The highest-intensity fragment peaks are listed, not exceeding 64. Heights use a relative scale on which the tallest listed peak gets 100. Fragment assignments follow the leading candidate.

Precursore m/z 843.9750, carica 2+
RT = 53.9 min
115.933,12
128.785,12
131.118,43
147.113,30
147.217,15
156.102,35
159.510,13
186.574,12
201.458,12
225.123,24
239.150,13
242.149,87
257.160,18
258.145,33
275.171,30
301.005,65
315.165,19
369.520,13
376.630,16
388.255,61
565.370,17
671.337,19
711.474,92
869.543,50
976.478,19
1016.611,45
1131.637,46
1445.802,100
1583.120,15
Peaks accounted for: 147.113 -> y(1), 275.171 -> y(2), 388.255 -> y(3), 711.474 -> y(6), 869.543 -> y(8), 1016.611 -> y(9), 1131.637 -> y(10), 1445.802 -> y(13), 242.149 -> b(2), 671.337 -> b(6), 976.478 -> b(9), 257.160 -> y(2)-H2O, 258.145 -> y(2)-NH3, 225.123 -> b(2)-NH3, 315.165 -> internal GGK[Lactyl], 565.370 -> internal PLIIQ
Assignment: LQGGK[Lactyl]DFGTPLIIQK
P(correct): 90%
PTMs: lactylation on K5
Calculated monoisotopic mass: 1685.9352 Da
Precursor error: +0.1 ppm
Bond coverage: 8 of 14
Neutral mass: 1685.935 Da
Order not shown by the fragments: L1-Q2, G3-K5, G8-T9, P10-I12

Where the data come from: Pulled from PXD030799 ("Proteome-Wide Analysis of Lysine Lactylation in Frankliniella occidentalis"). The sample was sourced from Frankliniella sp. BIOUG14947-G11. Sample details: material: whole insect; extract: anti-lactyllysine immunoaffinity enrichment. The peptides result from digestion with trypsin. The fragmentation method was HCD, and the measurements were made on Q Exactive HF.